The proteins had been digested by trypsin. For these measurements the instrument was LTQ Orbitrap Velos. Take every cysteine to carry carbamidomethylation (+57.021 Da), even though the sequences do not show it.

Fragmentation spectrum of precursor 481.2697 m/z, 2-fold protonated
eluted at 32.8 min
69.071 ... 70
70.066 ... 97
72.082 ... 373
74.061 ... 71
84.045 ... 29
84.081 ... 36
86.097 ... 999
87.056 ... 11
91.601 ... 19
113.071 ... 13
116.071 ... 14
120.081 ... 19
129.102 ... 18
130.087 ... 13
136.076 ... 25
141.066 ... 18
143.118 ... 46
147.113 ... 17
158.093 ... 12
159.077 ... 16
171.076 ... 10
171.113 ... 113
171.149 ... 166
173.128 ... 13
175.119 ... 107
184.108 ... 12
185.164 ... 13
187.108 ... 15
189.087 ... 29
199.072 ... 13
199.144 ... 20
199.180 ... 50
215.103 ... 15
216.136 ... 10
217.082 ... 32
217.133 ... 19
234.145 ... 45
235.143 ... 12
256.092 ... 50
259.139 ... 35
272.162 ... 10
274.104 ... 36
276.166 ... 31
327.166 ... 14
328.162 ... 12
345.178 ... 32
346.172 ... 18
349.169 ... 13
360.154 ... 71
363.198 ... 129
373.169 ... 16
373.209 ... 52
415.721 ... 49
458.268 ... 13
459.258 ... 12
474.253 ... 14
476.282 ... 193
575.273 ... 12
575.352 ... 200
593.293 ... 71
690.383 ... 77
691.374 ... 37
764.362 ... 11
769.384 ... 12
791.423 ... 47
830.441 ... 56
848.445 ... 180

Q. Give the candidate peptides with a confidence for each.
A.
- IGTDVLSTR (near certain)

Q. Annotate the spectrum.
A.
immonium L/I: 86.097
immonium V: 72.082
y5+: 575.352
y4+: 476.282
y8+: 848.445
y3+: 363.198
b2+: 171.113
y1+: 175.119
y6+: 690.383
immonium T: 74.061
y8-H2O+: 830.441
internal GTD-H2O: 256.092
y8-H2O++: 415.721
y7+: 791.423
a2+: 143.118
internal GTD: 274.104
y2-NH3+: 259.139
internal TD: 217.082
y2+: 276.166
internal ST: 189.087
y3-NH3+: 346.172
internal GT-H2O: 141.066
internal GT: 159.077
internal GTDV: 373.169
internal DV-CO: 187.108
internal DV: 215.103
y4-H2O+: 458.268
internal TD-H2O: 199.072
y1-NH3+: 158.093
y4-NH3+: 459.258
internal ST-H2O: 171.076
b3+: 272.162

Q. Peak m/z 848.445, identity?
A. The identity of the m/z 848.445 peak is y8+: the last 8 residues (GTDVLSTR), charge 1+.